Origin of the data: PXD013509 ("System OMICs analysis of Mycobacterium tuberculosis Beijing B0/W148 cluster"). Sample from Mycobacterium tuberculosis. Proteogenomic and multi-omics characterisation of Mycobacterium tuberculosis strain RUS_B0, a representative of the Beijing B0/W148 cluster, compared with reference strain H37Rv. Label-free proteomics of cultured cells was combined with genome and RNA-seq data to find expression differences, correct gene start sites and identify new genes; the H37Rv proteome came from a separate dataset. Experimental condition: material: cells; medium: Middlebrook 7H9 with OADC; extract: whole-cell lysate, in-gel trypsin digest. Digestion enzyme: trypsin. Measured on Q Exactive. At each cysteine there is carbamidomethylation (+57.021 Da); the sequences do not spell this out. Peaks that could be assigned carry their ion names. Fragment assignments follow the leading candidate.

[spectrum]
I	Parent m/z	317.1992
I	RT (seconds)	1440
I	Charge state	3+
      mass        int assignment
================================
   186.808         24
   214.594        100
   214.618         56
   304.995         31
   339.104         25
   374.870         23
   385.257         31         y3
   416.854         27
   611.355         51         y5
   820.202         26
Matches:
1. LPKPEPLR [0.90]
Bonds covered: 2 of 7 | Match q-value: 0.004 | Source protein: GTP cyclohydrolase 1 type 2 homolog (Rv2230c, P9WFM1) | Protein positions: 248-255 | Taxon: Mycobacterium tuberculosis | Order not shown by the fragments: L1-K3, P4-E5, P6-R8